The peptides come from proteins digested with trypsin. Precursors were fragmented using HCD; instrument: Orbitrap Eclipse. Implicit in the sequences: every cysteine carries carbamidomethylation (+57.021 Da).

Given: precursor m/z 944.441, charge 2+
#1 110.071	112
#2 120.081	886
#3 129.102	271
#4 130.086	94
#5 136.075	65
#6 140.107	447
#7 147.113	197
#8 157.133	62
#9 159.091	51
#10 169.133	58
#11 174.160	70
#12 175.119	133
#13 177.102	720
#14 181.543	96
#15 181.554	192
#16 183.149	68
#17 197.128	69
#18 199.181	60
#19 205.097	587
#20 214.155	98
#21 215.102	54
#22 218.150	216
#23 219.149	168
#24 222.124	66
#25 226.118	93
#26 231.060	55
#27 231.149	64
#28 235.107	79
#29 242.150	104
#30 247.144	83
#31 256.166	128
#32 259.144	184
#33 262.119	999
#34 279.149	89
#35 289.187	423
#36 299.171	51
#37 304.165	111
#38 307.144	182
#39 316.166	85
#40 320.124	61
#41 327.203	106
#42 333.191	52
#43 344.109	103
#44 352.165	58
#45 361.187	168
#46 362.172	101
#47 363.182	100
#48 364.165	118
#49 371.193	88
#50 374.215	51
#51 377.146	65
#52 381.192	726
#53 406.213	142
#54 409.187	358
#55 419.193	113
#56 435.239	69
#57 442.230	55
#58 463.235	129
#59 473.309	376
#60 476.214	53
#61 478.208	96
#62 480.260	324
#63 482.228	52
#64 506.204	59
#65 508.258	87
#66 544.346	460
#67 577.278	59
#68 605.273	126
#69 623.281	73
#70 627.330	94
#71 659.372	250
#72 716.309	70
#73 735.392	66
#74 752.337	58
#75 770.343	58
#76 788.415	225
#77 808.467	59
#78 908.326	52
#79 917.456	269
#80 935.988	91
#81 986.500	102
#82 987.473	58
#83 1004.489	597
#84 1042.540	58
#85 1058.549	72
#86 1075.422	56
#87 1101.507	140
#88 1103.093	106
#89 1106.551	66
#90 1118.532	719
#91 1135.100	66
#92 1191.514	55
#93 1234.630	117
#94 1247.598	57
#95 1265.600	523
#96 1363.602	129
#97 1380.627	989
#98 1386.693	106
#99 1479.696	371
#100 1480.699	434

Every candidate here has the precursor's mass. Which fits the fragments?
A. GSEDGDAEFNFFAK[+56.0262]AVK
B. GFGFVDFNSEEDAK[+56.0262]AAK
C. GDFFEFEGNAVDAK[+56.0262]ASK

Answer: B (GFGFVDFNSEEDAK[+56.0262]AAK).

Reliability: 90%
Matched peaks:
- 147.113: y1 +K
- 218.150: y2 +A
- 289.187: y3 +A
- 473.309: y4 +K[+56.0262]
- 544.346: y5 +A
- 659.372: y6 +D
- 788.415: y7 +E
- 917.456: y8 +E
- 1004.489: y9 +S
- 1118.532: y10 +N
- 1265.600: y11 +F
- 1380.627: y12 +D
- 1479.696: y13 +V
- 205.097: b2 +GF
- 262.119: b3 +G
- 409.187: b4 +F
- 508.258: b5 +V
- 623.281: b6 +D
- 770.343: b7 +F
- 129.102: y1-H2O
- 130.086: y1-NH3
- 1101.507: y10-NH3
- 1247.598: y11-H2O
- 1363.602: y12-NH3
- 605.273: b6-H2O
- 752.337: b7-H2O
- 177.102: a2
- 381.192: a4
- 480.260: a5
- 215.102: internal-VD
- 219.149: internal-FV-CO
- 247.144: internal-FV
- 256.166: internal-AK[+56.0262]
- 304.165: internal-GFV
- 327.203: internal-AK[+56.0262]A
- 352.165: internal-FGF
- 362.172: internal-FVD
- 371.193: internal-DAK[+56.0262]
- 377.146: internal-DFN
- 419.193: internal-GFVD
- 442.230: internal-DAK[+56.0262]A
- 476.214: internal-VDFN
- 120.081: immonium F
- 1480.699: y13 isotope